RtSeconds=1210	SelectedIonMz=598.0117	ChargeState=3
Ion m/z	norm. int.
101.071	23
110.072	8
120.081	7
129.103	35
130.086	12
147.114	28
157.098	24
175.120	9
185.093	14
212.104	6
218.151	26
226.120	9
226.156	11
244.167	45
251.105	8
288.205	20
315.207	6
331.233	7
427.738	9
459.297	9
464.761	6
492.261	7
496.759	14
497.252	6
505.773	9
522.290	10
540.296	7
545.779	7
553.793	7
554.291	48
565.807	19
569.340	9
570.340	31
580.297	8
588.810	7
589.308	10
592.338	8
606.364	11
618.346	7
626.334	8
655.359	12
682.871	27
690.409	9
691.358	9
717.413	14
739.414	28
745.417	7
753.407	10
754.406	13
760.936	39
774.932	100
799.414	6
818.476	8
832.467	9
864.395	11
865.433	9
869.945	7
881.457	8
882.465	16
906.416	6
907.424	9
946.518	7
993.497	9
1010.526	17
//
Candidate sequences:
1) RQQIEPVLRDEIAPK (prob. 99%)
Backbone bonds with an ion: 7 of 14 | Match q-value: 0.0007 | Protein: ATP-dependent protease ATPase subunit HslU (hslU, A0A4P6HGV7)
What each peak is: 774.932 -> b13²⁺, 244.167 -> y2, 129.103 -> y1-H2O, 739.414 -> b12²⁺, 147.114 -> y1, 682.871 -> b11²⁺, 101.071 -> Q immonium, 130.086 -> y1-NH3, 655.359 -> b5, 226.156 -> y2-H2O, 569.340 -> y10²⁺, 690.409 -> y12²⁺, 592.338 -> prec-NH3³⁺, 745.417 -> y13-H2O²⁺, 618.346 -> b10²⁺, 315.207 -> y3
Probable second peptide in the scan: SPQQM[Oxidation]FGALAK, 2+, precursor 597.31. Ions: 185.093 -> b2, 218.151 -> y2, 331.233 -> y3, 459.297 -> y5, 606.364 -> y6, 881.457 -> y8

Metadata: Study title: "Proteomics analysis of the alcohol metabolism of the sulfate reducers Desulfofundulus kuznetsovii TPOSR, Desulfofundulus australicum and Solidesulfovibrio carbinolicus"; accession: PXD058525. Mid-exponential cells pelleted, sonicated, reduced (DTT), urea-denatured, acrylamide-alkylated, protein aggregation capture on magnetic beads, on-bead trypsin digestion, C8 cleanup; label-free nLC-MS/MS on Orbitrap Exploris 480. The proteins were cleaved with trypsin. MS/MS on Orbitrap Exploris 480, fragmentation by HCD.